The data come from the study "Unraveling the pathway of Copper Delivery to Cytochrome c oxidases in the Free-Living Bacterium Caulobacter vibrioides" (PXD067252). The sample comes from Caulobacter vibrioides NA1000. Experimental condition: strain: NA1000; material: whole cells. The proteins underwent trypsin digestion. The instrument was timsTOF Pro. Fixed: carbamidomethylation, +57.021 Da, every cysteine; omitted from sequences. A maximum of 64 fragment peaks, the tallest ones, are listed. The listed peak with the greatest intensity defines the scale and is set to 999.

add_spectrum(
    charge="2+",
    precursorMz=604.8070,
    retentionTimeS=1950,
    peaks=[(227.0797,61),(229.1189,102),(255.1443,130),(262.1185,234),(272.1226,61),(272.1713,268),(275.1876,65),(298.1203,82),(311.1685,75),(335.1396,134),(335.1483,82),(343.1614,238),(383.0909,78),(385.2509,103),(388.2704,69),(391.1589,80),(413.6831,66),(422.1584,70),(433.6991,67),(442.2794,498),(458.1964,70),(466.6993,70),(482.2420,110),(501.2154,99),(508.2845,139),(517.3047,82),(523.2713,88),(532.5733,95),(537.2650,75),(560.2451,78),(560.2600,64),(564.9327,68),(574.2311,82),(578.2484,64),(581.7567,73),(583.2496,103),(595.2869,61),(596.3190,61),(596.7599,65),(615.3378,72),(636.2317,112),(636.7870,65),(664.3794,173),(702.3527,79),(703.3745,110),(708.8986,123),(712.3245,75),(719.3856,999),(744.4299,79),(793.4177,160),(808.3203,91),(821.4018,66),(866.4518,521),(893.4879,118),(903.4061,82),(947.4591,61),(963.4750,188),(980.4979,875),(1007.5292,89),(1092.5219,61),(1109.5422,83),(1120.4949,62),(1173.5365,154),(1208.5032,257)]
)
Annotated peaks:
272.1713  y2 +PR
385.2509  y3 +I
442.2794  y4 +G
719.3856  y6 +NY
866.4518  y7 +F
980.4979  y8 +N
1109.5422  y9 +E
229.1189  b2 +VE
343.1614  b3 +N
255.1443  y2-NH3
702.3527  y6-NH3
963.4750  y8-NH3
482.2420  y8-NH3++
1092.5219  y9-NH3
262.1185  internal NF
391.1589  internal ENF
Proposed peptides:
1. VENFNYGIPR: 99%
Molecular formula: C55H81N15O16
Calculated monoisotopic mass: 1207.5986 Da
Explained intensity: 52%
Cleavages seen: 7 of 9
Species: Caulobacter vibrioides
Measured neutral mass: 1207.599 Da